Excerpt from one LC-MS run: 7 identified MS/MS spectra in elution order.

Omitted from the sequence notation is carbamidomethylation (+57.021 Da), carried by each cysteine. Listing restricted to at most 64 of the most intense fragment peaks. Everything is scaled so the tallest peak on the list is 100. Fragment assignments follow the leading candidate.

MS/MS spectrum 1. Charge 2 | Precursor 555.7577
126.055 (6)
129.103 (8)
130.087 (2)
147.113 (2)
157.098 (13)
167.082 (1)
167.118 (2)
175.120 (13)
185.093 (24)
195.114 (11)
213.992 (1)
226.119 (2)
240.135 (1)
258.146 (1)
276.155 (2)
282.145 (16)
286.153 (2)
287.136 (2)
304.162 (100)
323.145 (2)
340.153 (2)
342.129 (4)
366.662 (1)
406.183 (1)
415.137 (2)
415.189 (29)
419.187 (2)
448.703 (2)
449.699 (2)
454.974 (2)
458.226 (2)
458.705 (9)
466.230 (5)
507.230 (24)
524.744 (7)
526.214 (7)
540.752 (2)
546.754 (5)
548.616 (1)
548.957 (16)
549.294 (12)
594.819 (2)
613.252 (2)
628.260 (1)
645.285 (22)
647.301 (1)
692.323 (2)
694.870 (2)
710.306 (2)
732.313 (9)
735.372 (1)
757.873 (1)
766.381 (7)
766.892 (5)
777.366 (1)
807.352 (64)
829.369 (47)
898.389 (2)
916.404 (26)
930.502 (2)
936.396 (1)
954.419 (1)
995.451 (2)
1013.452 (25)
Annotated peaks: 175.120 (y1 +R) | 304.162 (y2 +E) | 419.187 (y3 +D) | 645.285 (y5 +PE) | 323.145 (y5^2) | 732.313 (y6 +S) | 366.662 (y6^2) | 829.369 (y7 +P) | 415.189 (y7^2) | 916.404 (y8 +S) | 458.705 (y8^2) | 1013.452 (y9 +P) | 507.230 (y9^2) | 195.114 (b2 +PP) | 282.145 (b3 +S) | 466.230 (b5 +PS) | 692.323 (b7 +PE) | 807.352 (b8 +D) | 936.396 (b9 +E) | 286.153 (y2-H2O) | 287.136 (y2-NH3) | 628.260 (y5-NH3) | 406.183 (y7-H2O^2) | 898.389 (y8-H2O) | 449.699 (y8-H2O^2) | 995.451 (y9-H2O) | 167.118 (a2) | 546.754 (precursor-H2O^2) | 157.098 (internal PS-CO) | 167.082 (internal PS-H2O) | 185.093 (internal PS) | 342.129 (internal PED) | 526.214 (internal PSPED)
First choice: PPSPSPEDER (confidence 99%)
Precursor error: +1.7 ppm

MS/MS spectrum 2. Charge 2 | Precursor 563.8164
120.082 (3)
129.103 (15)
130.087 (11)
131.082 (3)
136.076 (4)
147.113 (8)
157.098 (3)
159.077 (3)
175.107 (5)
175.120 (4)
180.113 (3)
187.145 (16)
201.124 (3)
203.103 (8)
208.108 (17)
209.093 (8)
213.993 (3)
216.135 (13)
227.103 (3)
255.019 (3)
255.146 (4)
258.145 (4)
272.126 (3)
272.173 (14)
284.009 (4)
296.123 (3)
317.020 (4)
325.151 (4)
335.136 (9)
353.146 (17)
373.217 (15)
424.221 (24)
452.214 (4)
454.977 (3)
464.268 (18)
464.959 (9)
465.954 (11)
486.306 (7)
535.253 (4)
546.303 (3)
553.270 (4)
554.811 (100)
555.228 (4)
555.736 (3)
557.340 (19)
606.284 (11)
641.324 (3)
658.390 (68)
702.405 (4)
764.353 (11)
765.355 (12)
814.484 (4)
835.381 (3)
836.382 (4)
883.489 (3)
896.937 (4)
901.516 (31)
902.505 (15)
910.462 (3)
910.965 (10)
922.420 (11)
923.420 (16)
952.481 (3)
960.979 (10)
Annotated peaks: 175.120 (y1 +R) | 272.173 (y2 +P) | 373.217 (y3 +T) | 486.306 (y4 +L) | 557.340 (y5 +A) | 658.390 (y6 +T) | 814.484 (y8 +GV) | 901.516 (y9 +S) | 641.324 (b7) | 255.146 (y2-NH3) | 883.489 (y9-H2O) | 208.108 (b2-H2O) | 209.093 (b2-NH3) | 296.123 (b3-NH3) | 353.146 (b4-NH3) | 452.214 (b5-NH3) | 553.270 (b6-NH3) | 554.811 (precursor-H2O^2) | 129.103 (internal GV-CO) | 157.098 (internal GV) | 201.124 (internal VT) | 258.145 (internal GVT)
First choice: QPSGVTALTPR (confidence 99%)
Precursor error: +3.6 ppm

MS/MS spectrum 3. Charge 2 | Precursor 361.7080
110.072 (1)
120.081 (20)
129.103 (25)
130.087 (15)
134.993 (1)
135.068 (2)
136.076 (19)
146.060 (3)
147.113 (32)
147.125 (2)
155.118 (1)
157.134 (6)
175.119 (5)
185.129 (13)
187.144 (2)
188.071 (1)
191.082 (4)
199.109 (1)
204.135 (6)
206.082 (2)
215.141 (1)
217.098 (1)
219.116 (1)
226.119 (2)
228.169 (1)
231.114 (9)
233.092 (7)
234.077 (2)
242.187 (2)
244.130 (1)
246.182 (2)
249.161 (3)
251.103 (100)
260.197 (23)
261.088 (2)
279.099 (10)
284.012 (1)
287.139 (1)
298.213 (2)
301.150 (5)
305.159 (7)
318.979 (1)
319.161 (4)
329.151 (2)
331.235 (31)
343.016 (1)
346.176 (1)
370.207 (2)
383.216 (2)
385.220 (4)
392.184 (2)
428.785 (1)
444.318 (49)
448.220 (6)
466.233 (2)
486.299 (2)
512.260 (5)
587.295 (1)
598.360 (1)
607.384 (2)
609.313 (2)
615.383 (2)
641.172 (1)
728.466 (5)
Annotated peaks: 147.113 (y1 +K) | 260.197 (y2 +L) | 331.235 (y3 +A) | 444.318 (y4 +I) | 607.384 (y5 +Y) | 279.099 (b2 +DY) | 392.184 (b3 +I) | 129.103 (y1-H2O) | 130.087 (y1-NH3) | 242.187 (y2-H2O) | 261.088 (b2-H2O) | 251.103 (a2) | 157.134 (internal IA-CO) | 185.129 (internal IA) | 298.213 (internal IAL) | 136.076 (Y immonium)
First choice: DYIALK (confidence 90%) / DYLALK (confidence 5%)
Precursor error: +0.6 ppm

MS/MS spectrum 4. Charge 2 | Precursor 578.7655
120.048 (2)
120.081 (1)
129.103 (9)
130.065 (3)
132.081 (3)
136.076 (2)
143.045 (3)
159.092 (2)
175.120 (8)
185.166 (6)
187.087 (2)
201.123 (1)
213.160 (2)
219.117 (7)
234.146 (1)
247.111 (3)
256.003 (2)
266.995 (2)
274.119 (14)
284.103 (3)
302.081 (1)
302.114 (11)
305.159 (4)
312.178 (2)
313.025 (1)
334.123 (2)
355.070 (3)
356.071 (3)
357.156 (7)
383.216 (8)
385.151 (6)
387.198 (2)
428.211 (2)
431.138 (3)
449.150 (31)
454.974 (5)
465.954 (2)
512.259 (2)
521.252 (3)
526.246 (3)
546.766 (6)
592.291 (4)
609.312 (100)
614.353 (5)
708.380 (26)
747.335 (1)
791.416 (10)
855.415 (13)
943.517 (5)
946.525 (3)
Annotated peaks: 175.120 (y1 +R) | 312.178 (y2 +H) | 383.216 (y3 +A) | 512.259 (y4 +E) | 609.312 (y5 +P) | 305.159 (y5^2) | 708.380 (y6 +V) | 855.415 (y7 +M[Oxidation]) | 428.211 (y7^2) | 521.252 (y8^2 +W) | 302.114 (b2 +DW) | 449.150 (b3 +M[Oxidation]) | 592.291 (y5-NH3) | 791.416 (y7-CH4SO) | 284.103 (b2-H2O) | 385.151 (b3-CH4SO) | 431.138 (b3-H2O) | 274.119 (a2) | 546.766 (precursor-CH4SO^2) | 219.117 (internal M[Oxidation]V-CO) | 247.111 (internal M[Oxidation]V) | 334.123 (internal WM[Oxidation]) | 159.092 (W immonium)
First choice: DWM[Oxidation]VPEAHR (confidence 99%)
Precursor error: +2.9 ppm

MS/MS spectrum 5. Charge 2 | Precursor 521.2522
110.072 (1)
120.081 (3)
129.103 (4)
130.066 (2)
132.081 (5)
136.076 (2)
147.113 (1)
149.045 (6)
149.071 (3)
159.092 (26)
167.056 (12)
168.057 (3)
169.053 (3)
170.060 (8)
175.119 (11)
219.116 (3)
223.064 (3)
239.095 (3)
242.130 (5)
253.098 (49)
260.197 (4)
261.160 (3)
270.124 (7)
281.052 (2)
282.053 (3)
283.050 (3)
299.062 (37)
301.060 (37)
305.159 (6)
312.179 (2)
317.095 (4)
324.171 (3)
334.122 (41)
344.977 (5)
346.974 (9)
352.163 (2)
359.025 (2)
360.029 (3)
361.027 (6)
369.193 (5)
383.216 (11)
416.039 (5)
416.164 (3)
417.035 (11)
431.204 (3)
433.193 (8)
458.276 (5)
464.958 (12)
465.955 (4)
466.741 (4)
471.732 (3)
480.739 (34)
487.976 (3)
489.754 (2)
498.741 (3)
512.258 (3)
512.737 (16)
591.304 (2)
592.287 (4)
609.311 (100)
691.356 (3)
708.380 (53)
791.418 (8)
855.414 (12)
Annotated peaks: 175.119 (y1 +R) | 312.179 (y2 +H) | 383.216 (y3 +A) | 512.258 (y4 +E) | 609.311 (y5 +P) | 305.159 (y5^2) | 708.380 (y6 +V) | 855.414 (y7 +M[Oxidation]) | 334.122 (b2 +WM[Oxidation]) | 433.193 (b3 +V) | 591.304 (y5-H2O) | 592.287 (y5-NH3) | 691.356 (y6-NH3) | 791.418 (y7-CH4SO) | 270.124 (b2-CH4SO) | 369.193 (b3-CH4SO) | 512.737 (precursor-NH3^2) | 110.072 (H immonium) | 159.092 (W immonium)
First choice: WM[Oxidation]VPEAHR (confidence 99%)
Precursor error: +3.5 ppm

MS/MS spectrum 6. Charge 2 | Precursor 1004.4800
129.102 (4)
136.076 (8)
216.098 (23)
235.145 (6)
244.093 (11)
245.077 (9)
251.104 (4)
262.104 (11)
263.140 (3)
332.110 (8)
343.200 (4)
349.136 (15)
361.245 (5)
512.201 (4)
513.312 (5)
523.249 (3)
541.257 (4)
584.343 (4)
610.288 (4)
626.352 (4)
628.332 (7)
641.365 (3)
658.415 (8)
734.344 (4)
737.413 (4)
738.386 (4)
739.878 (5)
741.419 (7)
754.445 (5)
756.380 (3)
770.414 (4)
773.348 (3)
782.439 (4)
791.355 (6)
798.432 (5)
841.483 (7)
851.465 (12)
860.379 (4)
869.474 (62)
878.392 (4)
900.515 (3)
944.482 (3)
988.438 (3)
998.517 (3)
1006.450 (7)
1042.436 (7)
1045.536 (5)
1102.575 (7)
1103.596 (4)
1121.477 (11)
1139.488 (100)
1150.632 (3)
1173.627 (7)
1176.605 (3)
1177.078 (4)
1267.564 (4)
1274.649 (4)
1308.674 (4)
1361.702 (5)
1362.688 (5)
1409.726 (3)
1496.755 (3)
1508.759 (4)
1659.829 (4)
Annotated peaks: 262.104 (y2 +QD) | 349.136 (y3 +S) | 512.201 (y4 +Y) | 1042.436 (y10) | 1139.488 (y11 +P) | 1267.564 (y13 +GA) | 343.200 (b3 +DKV) | 513.312 (b5 +GL) | 628.332 (b6 +D) | 741.419 (b7 +L) | 798.432 (b8 +G) | 869.474 (b9 +A) | 1150.632 (b12 +PPS) | 1308.674 (b14 +GT) | 1409.726 (b15 +T) | 1496.755 (b16 +S) | 1659.829 (b17 +Y) | 244.093 (y2-H2O) | 245.077 (y2-NH3) | 332.110 (y3-NH3) | 1121.477 (y11-H2O) | 851.465 (b9-H2O) | 739.878 (b16-H2O^2) | 841.483 (a9) | 216.098 (internal SQ) | 251.104 (internal SY) | 136.076 (Y immonium)
First choice: DKVGLDLGAPPSGTTSYSQD (confidence 99%)
Precursor error: +1.1 ppm

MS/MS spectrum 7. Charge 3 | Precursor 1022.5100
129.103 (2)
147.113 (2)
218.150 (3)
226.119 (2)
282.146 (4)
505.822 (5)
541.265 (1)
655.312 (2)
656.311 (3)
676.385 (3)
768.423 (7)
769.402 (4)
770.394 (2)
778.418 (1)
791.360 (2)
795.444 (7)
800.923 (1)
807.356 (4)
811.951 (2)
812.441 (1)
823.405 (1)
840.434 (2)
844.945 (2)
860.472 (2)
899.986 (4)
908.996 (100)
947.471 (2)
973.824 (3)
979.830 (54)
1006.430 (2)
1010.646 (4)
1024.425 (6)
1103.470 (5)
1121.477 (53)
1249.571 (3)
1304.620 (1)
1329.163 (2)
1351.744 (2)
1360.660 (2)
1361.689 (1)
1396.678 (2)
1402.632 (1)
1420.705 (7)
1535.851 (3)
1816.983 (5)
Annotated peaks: 147.113 (y1 +K) | 218.150 (y2 +A) | 1010.646 (y9) | 505.822 (y9^2) | 676.385 (y12^2 +PED) | 1535.851 (y14 +PS) | 768.423 (y14^2) | 811.951 (y15^2 +S) | 860.472 (y16^2 +P) | 1816.983 (y17 +P) | 908.996 (y17^2) | 1420.705 (y27^2) | 947.471 (y27^3) | 979.830 (y28^3 +P) | 226.119 (b3 +GAP) | 129.103 (y1-H2O) | 899.986 (y17-H2O^2) | 282.146 (internal PPS) | 541.265 (internal PPSGTT)
First choice: GAPPSGTTSYSQDPPSPSPEDERLPLALAK (confidence 90%)
Precursor error: +3.0 ppm

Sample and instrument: The sample is from Homo sapiens. Which fragmentation method? HCD.